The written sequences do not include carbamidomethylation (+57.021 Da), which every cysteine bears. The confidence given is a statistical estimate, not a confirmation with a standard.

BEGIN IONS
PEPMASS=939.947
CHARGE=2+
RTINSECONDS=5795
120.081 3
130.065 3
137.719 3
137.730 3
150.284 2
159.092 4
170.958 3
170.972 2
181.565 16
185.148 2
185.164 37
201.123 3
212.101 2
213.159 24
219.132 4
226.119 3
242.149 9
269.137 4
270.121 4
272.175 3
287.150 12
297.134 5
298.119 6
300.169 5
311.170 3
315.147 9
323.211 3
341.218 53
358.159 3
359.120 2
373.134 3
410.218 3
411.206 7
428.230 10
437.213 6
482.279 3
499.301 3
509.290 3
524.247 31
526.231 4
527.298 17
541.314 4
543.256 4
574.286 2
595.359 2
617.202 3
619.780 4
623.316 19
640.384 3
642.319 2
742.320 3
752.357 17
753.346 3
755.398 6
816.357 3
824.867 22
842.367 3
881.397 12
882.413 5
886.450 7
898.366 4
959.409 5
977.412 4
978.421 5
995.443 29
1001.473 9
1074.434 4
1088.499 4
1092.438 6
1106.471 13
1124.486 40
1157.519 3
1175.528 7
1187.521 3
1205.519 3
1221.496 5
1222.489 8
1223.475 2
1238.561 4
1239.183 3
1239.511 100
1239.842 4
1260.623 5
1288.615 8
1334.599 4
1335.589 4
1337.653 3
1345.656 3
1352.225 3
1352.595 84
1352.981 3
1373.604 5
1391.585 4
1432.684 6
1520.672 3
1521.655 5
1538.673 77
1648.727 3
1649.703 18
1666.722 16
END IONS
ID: VIQWLDENEEVSRDF
Match probability: 0.99
Alternatives: none in contention
Mods: none
Calculated mass: 1877.8796 Da
Protein match: Protein unc-13 homolog A (UNC13A, Q9UPW8)
Residues: 1149-1163
Organism: Homo sapiens
Measured neutral mass: 1877.879 Da
Matched peaks: {"1239.511": "y10", "1352.595": "y11", "1538.673": "y12", "341.218": "b3", "1124.486": "y9", "185.164": "a2", "524.247": "y4", "995.443": "y8", "213.159": "b2", "824.867": "y13-H2O(2+)", "623.316": "y5", "1649.703": "y13-NH3", "752.357": "y6", "527.298": "b4", "1666.722": "y13", "1106.471": "y9-H2O", "287.150": "int QW-CO", "881.397": "y7", "428.230": "int IQW", "315.147": "int QW", "242.149": "int IQ", "1222.489": "y10-NH3", "437.213": "y3", "1221.496": "y10-H2O", "300.169": "int WL", "978.421": "y8-NH3", "1521.655": "y12-NH3", "1238.561": "b10-H2O", "543.256": "int QWLD", "159.092": "immonium W", "541.314": "int IQWL", "499.301": "a4", "1520.672": "y12-H2O", "272.175": "int WL-CO", "640.384": "b5", "323.211": "b3-H2O", "358.159": "int LDE", "509.290": "b4-H2O", "373.134": "int ENE", "1648.727": "y13-H2O", "120.081": "immonium F", "359.120": "int DEN"}

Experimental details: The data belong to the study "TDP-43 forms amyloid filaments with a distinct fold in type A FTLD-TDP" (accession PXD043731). The sample was prepared from Homo sapiens. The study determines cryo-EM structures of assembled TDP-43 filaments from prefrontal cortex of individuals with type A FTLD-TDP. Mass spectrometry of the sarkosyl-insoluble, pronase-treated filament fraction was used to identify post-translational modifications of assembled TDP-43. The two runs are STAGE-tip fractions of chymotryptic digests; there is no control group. The protein sample was treated with chymotrypsin for digestion. Instrument and fragmentation method: Orbitrap Eclipse, HCD.